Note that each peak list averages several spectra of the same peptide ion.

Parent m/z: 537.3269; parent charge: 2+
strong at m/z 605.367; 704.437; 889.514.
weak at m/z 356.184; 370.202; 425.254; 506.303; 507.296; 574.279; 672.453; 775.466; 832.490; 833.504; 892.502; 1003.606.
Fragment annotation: 370.20 b5+, 506.30 y4+, 605.37 y5+, 704.44 y6+, 775.47 y7+, 832.49 y8+, 833.50 y8+ 13C, 889.51 y9+
Call: AIGGAVVAFLR 0.99
Mods: none; Formula: C50H84N14O12; Stretches of unproven order: A1-I2, A8-R11

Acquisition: The sample was sourced from Zea mays. For these spectra the fragmentation method was CID.